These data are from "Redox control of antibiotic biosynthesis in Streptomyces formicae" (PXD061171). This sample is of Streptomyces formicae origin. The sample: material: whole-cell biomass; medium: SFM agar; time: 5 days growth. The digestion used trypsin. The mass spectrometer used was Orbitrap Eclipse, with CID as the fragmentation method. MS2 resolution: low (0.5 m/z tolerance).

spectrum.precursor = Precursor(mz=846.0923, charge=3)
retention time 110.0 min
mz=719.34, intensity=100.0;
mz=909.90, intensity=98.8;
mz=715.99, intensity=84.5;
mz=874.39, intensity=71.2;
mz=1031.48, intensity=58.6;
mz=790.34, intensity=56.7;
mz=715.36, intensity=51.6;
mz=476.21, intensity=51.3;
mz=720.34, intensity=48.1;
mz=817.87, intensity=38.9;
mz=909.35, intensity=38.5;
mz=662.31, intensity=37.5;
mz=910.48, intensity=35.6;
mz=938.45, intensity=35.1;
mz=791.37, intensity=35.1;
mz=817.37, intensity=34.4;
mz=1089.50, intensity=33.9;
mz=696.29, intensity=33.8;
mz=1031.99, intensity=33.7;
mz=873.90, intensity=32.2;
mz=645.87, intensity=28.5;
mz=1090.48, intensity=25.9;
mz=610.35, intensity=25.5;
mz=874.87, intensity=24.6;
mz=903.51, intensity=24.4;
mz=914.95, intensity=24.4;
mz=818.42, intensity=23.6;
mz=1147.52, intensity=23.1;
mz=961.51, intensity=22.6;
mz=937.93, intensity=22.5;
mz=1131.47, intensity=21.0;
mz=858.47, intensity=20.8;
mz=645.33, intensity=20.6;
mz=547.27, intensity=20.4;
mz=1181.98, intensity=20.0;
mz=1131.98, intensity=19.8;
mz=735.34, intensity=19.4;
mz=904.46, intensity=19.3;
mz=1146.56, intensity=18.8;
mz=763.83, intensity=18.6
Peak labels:
476.21	y4
662.31	y5 +W
719.34	y6 +G
790.34	y7 +A
903.51	y8 +L
1146.56	y10 +GW
735.34	b4
961.51	b6 +LL
696.29	b10^2
817.87	b12^2 +GW
874.39	b13^2 +L
909.90	b14^2 +A
938.45	b15^2 +G
1031.48	b16^2 +W
1131.47	b18^2 +EA
1181.98	b19^2 +T
645.33	y5-17 or b9^2
715.36	b11-18^2 or y13-18^2
1089.50	y9 or b7
720.34	y6+i
791.37	y7+i
Ranking: {"(tmtpro)-ADDELLQEATGWLAGWEATR": "90%"}
Error: -0.6 ppm; Explained intensity: 62%; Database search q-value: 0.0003; Protein match: Nuclease SbcCD subunit C (KY5_0430c, A0A291Q1S1); Measured neutral mass: 2535.255 Da; Order not shown by the fragments: A1-E4, Q7-T10, G11-W12, E17-A18